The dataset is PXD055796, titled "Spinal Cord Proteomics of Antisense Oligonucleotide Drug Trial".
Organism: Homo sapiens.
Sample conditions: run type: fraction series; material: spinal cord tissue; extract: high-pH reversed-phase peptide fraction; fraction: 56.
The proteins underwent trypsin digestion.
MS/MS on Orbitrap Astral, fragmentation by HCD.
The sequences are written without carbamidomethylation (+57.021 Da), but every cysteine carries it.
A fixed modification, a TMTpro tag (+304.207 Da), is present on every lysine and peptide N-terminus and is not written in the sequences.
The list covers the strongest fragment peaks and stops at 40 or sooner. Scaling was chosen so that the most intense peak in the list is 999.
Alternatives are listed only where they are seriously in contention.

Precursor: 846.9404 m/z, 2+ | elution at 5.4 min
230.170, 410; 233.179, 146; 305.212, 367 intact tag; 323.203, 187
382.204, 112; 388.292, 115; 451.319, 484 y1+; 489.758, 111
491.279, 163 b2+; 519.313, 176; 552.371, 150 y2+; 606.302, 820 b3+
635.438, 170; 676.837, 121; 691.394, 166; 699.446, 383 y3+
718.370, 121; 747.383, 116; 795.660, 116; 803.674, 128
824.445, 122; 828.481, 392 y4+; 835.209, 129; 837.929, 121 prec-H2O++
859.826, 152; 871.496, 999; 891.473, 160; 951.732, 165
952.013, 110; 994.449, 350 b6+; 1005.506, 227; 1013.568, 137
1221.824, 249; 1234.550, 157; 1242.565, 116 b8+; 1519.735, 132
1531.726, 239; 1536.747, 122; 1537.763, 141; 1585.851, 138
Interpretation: ADDMQEFTK
Posterior probability: 0.99
Bonds covered: 6 of 8
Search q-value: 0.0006
Precursor neutral mass: 1691.866 Da
Specificity: one end was not made by the enzyme
Order not fixed by the main ion series: A1-D2, M4-Q5